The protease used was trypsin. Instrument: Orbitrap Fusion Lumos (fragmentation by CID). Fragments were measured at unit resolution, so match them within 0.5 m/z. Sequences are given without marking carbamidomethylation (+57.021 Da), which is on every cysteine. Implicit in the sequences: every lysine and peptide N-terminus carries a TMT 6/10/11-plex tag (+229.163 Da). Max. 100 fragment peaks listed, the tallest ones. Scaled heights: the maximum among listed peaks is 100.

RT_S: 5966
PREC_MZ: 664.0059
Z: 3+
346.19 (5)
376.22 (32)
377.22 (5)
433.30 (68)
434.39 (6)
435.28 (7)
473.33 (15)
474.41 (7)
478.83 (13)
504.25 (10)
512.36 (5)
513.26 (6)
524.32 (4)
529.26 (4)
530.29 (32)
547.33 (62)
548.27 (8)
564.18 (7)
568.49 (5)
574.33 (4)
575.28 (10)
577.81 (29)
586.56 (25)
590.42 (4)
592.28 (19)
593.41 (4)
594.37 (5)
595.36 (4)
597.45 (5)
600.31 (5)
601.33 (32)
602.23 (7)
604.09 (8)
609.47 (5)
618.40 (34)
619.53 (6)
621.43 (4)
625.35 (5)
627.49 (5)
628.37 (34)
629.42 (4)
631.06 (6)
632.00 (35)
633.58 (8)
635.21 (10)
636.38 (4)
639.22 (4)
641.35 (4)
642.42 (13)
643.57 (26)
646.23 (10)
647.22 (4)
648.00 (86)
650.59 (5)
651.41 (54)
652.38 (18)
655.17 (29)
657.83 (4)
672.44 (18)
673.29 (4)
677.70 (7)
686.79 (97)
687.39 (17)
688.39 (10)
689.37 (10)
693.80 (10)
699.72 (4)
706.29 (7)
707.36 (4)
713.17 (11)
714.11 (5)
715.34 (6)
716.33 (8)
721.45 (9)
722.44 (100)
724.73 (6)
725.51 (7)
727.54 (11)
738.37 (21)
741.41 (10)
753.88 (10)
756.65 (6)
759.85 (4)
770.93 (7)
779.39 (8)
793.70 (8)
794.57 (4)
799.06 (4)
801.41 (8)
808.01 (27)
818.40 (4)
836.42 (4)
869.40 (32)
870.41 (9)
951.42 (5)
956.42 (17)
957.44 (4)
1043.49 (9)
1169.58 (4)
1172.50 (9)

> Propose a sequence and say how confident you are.
- MYTIMSSEEAANGK (0.99)

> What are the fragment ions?
y1 +K at 376.22; y2 +G at 433.30; y3 +N at 547.33; y4 +A at 618.40; y5 +A at 689.37; y6 +E at 818.40; b2 +MY at 524.32; b3 +T at 625.35; b4 +I at 738.37; b5 +M at 869.40; b6 +S at 956.42; b7 +S at 1043.49; b8 +E at 1172.50; b9++ +E at 651.41; b10++ +A at 686.79; b11++ +A at 722.44; b12++ +N at 779.39; b13++ +G at 808.01; y3-H2O at 529.26; y3-NH3 at 530.29; y4-H2O at 600.31; y4-NH3 at 601.33; y6-NH3 at 801.41; b8-H2O++ at 577.81; b9-H2O++ at 642.42; y1 isotope at 377.22; y2 isotope at 434.39; y3 isotope at 548.27; y4-NH3 isotope at 602.23; y4 isotope at 619.53; b5 isotope at 870.41; b6 isotope at 957.44

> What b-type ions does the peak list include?
b2, b3, b4, b5, b6, b7, b8, b9, b10, b11, b12 and b13.

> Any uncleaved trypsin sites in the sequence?
Zero.